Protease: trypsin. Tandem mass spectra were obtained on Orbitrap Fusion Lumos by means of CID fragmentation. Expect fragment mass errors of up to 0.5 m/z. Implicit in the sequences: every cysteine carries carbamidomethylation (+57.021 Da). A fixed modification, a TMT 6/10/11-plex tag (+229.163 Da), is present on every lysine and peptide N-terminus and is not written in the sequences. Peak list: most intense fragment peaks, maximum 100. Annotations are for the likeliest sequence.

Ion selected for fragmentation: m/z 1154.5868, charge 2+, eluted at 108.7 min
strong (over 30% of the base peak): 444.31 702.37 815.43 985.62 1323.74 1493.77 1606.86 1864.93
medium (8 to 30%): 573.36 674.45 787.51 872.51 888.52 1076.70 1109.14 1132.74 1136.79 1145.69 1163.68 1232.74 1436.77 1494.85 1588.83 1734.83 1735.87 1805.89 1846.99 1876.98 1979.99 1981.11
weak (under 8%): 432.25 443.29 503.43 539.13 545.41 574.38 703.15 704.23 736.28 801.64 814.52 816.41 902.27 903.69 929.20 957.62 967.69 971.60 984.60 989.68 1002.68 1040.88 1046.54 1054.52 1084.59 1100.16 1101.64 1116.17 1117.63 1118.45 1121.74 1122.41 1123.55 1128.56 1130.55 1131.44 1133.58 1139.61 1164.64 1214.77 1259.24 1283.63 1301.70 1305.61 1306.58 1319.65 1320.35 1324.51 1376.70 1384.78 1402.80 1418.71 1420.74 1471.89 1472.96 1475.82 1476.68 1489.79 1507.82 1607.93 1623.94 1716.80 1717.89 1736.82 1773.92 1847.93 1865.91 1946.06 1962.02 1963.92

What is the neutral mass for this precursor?
The calculation (m/z − 1.00728) × 2 returns 2307.159 Da.

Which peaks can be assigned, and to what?
432.25: y4; 503.43: y5 +A; 574.38: y6 +A; 801.64: y8 +VQ; 888.52: y9 +S; 989.68: y10 +T; 1076.70: y11 +S; 1163.68: y12 +S; 1323.74: y13 +C; 1436.77: y14 +L; 1493.77: y15 +G; 1606.86: y16 +I; 1735.87: y17 +E; 1864.93: y18 +E; 1979.99: y19 +D; 444.31: b2 +VD; 573.36: b3 +E; 815.43: b5 +EI; 872.51: b6 +G; 985.62: b7 +L; 1232.74: b9 +CS; 1319.65: b10 +S; 1420.74: b11 +T; 1507.82: b12 +S; 1734.83: b14 +VQ; 1805.89: b15 +A; 1876.98: b16 +A; 971.60: y10-H2O; 1306.58: y13-NH3; 1418.71: y14-H2O; 1475.82: y15-H2O; 1846.99: y18-H2O; 1962.02: y19-H2O; 1128.56: b8-NH3; 1301.70: b10-H2O; 1402.80: b11-H2O; 1489.79: b12-H2O; 1946.06: b17-H2O; 545.41: a3; 674.45: a4; 787.51: a5; 957.62: a7; 1117.63: a8; 702.37: b4 or y7; 1588.83: b13-H2O or y16-H2O; 816.41: b5 M+1; 1164.64: y12 M+1; 1494.85: y15 M+1; 1607.93: y16 M+1; 1736.82: y17 M+1; 1865.91: y18 M+1; 1981.11: y19 M+1

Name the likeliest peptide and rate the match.
VDEEIGLCSSTSVQAASGIR - 99%

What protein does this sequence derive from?
Lipopolysaccharide-responsive and beige-like anchor protein (LRBA, P50851), residues 943 to 962.

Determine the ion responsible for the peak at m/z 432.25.
At m/z 432.25: y4, corresponding to the last 4 residues (SGIR), charge 1+.